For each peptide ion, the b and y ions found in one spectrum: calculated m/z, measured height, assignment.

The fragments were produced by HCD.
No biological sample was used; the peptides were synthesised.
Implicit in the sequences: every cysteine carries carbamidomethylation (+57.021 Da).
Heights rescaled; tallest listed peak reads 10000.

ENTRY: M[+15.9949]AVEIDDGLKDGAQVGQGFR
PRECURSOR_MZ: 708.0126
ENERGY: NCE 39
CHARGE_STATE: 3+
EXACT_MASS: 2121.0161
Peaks
175.119 3176 y1
219.080 7305 b2
318.148 6113 b3
322.187 338 y2
379.209 1885 y3
447.191 635 b4
507.267 1052 y4
564.289 6650 y5
581.802 2081 y11++
638.344 223 y12++
663.357 4233 y6
666.855 651 y13++
724.368 595 y14++
781.882 676 y15++
791.416 2717 y7
838.424 451 y16++
862.453 1490 y8
902.945 272 y17++
919.474 10000 y9
952.479 313 y18++
960.434 136 b9
1034.501 9399 y10
1162.596 4036 y11
1275.680 347 y12
1332.702 1116 y13
1447.729 467 y14
1562.756 601 y15

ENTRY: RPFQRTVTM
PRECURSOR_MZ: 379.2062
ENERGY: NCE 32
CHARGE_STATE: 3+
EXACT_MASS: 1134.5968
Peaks
150.058 10000 y1
201.118 627 b3++
251.106 1343 y2
254.161 2991 b2
343.198 5073 b5++
393.722 5444 b6++
401.230 1135 b3
443.256 3157 b7++
493.780 1307 b8++
529.288 1316 b4

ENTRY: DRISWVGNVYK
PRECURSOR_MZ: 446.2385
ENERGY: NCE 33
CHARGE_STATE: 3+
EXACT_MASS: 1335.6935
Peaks
147.113 4907 y1
236.629 174 b4++
262.147 253 y4++
272.135 1693 b2
310.176 4846 y2
329.669 229 b5++
340.192 368 y6++
385.219 1272 b3
409.245 952 y3
472.251 4917 b4
523.287 817 y4
533.290 432 y9++
580.309 10000 y5
658.331 8843 b5
679.377 1934 y6
757.399 263 b6
814.421 246 b7
928.464 168 b8